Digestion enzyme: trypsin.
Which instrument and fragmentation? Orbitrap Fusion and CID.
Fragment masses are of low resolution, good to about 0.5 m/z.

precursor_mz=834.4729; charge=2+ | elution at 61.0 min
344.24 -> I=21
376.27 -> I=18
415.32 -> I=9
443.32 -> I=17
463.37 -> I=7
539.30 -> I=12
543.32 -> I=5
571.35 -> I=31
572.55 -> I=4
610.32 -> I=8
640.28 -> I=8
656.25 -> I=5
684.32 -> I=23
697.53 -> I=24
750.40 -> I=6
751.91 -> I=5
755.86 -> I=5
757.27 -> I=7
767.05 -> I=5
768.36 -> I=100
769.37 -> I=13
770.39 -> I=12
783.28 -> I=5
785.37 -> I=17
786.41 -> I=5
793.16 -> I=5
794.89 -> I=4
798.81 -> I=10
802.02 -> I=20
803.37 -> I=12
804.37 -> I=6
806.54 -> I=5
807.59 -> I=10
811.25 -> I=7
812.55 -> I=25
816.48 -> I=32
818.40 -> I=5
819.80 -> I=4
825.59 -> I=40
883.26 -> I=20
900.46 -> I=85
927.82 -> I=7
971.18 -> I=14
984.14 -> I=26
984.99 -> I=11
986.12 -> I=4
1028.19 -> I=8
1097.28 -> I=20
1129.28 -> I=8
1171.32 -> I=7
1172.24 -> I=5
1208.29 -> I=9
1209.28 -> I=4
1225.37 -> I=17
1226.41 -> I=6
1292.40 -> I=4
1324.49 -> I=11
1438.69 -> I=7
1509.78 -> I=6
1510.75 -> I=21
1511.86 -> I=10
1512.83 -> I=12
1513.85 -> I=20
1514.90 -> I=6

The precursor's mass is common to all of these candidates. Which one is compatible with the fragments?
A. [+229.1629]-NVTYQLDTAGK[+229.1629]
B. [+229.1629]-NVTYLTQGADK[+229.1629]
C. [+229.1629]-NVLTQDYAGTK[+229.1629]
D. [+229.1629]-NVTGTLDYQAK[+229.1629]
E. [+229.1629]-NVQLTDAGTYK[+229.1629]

Option: E; peptide: [+229.1629]-NVQLTDAGTYK[+229.1629].

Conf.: confident
Peak annotations: 344.24 is b1, 376.27 is y1, 415.32 is a2, 443.32 is b2, 539.30 is y2, 543.32 is a3, 571.35 is b3, 572.55 is b3 isotope, 640.28 is y3, 656.25 is a4, 684.32 is b4, 697.53 is y4, 750.40 is y5-H2O, 768.36 is y5, 769.37 is y5 isotope, 785.37 is b5, 786.41 is b5 isotope, 825.59 is parent-H2O++, 883.26 is y6, 900.46 is b6, 1225.37 is y9, 1226.41 is y9 isotope, 1292.40 is b10, 1324.49 is y10